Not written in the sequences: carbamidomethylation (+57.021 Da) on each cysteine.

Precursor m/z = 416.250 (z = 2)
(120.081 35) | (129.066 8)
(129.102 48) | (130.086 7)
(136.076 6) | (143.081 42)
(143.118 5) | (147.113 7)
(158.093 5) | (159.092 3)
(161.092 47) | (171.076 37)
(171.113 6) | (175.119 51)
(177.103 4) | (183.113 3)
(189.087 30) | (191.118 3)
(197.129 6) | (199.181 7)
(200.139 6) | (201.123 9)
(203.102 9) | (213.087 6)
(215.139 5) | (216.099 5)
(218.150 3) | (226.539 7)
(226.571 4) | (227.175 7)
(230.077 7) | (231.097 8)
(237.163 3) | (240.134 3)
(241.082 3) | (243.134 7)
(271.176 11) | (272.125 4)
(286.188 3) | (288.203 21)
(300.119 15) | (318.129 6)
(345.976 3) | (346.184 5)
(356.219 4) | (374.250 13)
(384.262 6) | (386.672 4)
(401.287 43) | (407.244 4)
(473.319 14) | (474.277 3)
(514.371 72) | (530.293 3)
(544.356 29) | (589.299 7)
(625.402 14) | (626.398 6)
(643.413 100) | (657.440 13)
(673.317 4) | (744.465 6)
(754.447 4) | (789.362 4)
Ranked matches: not identified

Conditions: Taxon: Fervidobacterium pennivorans DSM 9078. Sample conditions: strain: DSM 9078; genome: CP003260. Proteins were digested with trypsin. The instrument used was Orbitrap Exploris 480.